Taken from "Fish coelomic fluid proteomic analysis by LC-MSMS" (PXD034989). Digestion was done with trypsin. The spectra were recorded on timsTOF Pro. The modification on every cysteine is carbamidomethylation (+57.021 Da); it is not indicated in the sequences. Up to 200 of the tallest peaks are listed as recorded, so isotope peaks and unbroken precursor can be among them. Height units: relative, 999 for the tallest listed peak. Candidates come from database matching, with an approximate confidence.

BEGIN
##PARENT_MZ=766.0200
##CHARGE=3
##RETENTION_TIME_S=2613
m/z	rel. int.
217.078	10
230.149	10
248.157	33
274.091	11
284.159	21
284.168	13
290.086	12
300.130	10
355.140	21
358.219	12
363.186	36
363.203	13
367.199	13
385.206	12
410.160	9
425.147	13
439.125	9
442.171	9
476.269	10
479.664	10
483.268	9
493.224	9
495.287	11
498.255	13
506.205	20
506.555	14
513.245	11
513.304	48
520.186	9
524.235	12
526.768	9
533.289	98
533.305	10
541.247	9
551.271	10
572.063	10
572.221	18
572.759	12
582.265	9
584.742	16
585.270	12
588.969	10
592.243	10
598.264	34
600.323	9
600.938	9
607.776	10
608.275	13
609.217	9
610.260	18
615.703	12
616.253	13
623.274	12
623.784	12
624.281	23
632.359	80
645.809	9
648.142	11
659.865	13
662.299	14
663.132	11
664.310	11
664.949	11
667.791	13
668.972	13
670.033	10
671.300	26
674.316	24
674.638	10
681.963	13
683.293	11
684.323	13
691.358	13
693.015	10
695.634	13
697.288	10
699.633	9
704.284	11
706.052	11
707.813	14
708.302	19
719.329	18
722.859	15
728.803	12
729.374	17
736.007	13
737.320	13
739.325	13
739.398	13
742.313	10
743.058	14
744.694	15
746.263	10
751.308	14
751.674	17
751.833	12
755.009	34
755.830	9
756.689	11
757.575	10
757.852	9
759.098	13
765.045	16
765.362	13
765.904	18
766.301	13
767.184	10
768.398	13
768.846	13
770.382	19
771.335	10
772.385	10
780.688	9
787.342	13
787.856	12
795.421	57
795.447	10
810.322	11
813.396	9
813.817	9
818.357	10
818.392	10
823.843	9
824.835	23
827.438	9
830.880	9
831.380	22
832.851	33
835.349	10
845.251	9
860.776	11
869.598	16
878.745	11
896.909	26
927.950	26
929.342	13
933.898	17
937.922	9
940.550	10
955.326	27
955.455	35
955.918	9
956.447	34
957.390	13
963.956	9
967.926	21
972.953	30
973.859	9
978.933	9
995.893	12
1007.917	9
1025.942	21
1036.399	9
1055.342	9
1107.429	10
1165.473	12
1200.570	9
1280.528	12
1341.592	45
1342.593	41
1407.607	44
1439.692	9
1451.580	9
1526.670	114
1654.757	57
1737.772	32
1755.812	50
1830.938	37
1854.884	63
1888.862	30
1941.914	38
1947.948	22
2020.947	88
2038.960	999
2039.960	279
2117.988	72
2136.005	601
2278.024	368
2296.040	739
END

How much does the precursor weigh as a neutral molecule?
Evaluating 3 × (m/z − 1.00728) gives 2295.038 Da.

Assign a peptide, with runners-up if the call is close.
CPPSVTKPSEEECYVGLDTK (very strong)

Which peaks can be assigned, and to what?
- y2, 248.157
- y3, 363.186
- y4, 476.269
- y5, 533.289
- y6, 632.359
- y7, 795.421
- y8, 955.455
- y13, 1526.670
- y14, 1654.757
- y15, 1755.812
- y16, 1854.884
- y16²⁺, 927.950
- y17, 1941.914
- y18, 2038.960
- y19, 2136.005
- b3, 355.140
- b4, 442.171
- b5, 541.247
- b7, 770.382
- b12, 1341.592
- b12²⁺, 671.300
- b13²⁺, 751.308
- b14²⁺, 832.851
- y2-H2O, 230.149
- y15-H2O, 1737.772
- y18-H2O, 2020.947
- y19-H2O, 2117.988
- b6-H2O, 624.281
- b11-NH3²⁺, 598.264
- b12-H2O²⁺, 662.299
- b13-H2O²⁺, 742.313
- b14-H2O²⁺, 823.843
- a5, 513.245
- precursor, 2296.040
- PSV internal, 284.159
- PSVT internal, 385.206
- PSVTK internal, 513.304
- PSEEE internal, 572.221
- b12+i, 1342.593
- y18+i, 2039.960

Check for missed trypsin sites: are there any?
Missed sites: 0.

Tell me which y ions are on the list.
y2, y3, y4, y5, y6, y7, y8, y13, y14, y15, y16, y17, y18 and y19.

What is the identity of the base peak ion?
Assignment for m/z 2038.960: y18, i.e. the last 18 residues (PSVTKPSEEECYVGLDTK), charge 1+.